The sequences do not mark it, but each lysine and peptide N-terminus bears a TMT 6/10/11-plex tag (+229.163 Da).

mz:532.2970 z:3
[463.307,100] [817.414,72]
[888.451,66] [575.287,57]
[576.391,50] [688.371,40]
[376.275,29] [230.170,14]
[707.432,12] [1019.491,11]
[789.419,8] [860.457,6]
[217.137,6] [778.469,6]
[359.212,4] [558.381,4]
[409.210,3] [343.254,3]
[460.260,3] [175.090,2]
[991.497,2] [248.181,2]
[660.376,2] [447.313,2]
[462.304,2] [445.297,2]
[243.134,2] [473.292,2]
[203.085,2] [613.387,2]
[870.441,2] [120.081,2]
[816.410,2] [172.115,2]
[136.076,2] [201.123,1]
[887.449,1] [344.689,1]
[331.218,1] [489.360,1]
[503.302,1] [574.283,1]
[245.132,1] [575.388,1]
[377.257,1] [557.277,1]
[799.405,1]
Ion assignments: 376.275 = y_1+ +K; 463.307 = y_2+ +S; 576.391 = y_3+ +L; 707.432 = y_4+ +M; 778.469 = y_5+ +A; 359.212 = b_1+ +E; 460.260 = b_2+ +T; 575.287 = b_3+ +D; 688.371 = b_4+ +L; 817.414 = b_5+ +E; 888.451 = b_6+ +A; 1019.491 = b_7+ +M; 445.297 = y_2-H2O+; 558.381 = y_3-H2O+; 557.277 = b_3-H2O+; 799.405 = b_5-H2O+; 870.441 = b_6-H2O+; 331.218 = a_1+; 660.376 = a_4+; 789.419 = a_5+; 860.457 = a_6+; 991.497 = a_7+; 175.090 = AM-CO internal; 201.123 = LS internal; 203.085 = AM internal; 217.137 = ML-CO internal; 243.134 = LE internal; 245.132 = ML internal; 230.170 = intact tag
Assignment: ETDLEAMLSK - confident
Molecular formula: C63[13C]8H121N13[15N]2O23S; Monoisotopic mass: 1593.8690 Da; Precursor mass error: +0.1 ppm; Bonds covered: 9 of 9; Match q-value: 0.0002; From protein: Protein alan shepard (shep, Q8MSV2); Taxon: Drosophila melanogaster; Precursor neutral mass: 1593.869 Da; Order not shown by the fragments: none

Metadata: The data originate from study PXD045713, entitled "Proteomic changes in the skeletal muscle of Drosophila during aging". The sample under study is from Drosophila melanogaster. Sample details: run type: fraction series; strain: w1118; material: thorax (skeletal muscle), male; mixed conditions: age 1 week and 8 weeks; fraction: 14. Protease for the digest: trypsin. The instrument was Orbitrap Fusion, and the fragmentation method was HCD.